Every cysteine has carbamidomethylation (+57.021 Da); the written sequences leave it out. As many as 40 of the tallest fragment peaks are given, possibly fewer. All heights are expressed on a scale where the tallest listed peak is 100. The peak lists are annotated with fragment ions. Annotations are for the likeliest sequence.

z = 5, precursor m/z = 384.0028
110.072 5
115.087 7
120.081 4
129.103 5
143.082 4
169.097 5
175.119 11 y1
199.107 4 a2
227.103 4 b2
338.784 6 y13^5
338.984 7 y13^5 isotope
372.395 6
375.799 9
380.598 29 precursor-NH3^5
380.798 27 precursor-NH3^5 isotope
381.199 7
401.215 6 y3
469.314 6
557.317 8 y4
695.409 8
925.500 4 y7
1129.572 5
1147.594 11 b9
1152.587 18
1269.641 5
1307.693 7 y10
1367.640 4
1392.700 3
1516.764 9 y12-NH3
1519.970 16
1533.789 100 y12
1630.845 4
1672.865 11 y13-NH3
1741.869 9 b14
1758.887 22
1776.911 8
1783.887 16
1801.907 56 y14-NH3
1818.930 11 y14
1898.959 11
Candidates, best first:
1. PERPERPERPDRPER | 99%
Formula: C79H130N30O26
Precursor error: +0.2 ppm
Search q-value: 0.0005
Precursor neutral mass: 1914.978 Da
Stretches of unproven order: P4-E5, R6-E8, P10-D11, P13-E14

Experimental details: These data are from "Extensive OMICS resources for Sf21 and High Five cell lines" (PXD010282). The study covers Spodoptera frugiperda and Trichoplusia ni. Recorded for this sample: strain: Sf21; material: cells; extract: tryptic peptides, high pH reversed-phase prefractionated; method: MaxQuant Andromeda peak list, HCD FTMS. The sample was digested using trypsin. These are deconvoluted peaks, so an ion of higher charge, the precursor included, can appear at its 1+ m/z.